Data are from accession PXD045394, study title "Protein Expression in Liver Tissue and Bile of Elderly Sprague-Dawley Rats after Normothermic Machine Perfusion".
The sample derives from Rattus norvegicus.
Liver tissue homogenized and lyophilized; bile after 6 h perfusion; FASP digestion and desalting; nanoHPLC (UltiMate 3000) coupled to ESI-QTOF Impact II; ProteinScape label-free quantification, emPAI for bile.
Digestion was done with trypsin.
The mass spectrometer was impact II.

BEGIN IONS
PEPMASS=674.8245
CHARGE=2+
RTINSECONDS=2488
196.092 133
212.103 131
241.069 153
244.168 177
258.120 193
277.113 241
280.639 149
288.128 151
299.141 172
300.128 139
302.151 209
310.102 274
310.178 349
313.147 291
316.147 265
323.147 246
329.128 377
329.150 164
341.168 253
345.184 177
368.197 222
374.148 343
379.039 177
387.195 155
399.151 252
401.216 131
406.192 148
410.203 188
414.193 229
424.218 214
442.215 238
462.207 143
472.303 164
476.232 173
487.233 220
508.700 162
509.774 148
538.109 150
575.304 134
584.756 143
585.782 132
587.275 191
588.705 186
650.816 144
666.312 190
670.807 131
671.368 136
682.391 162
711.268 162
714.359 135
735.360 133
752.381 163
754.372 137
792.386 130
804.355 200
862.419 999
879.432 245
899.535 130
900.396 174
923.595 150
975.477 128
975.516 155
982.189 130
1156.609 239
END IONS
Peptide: MGANIASEVAEEK, 60%
Explained peaks:
374.15: b4
387.20: y3-H2O
476.23: y4
487.23: b5
575.30: y5
666.31: p-NH3^2
862.42: y8
975.52: y9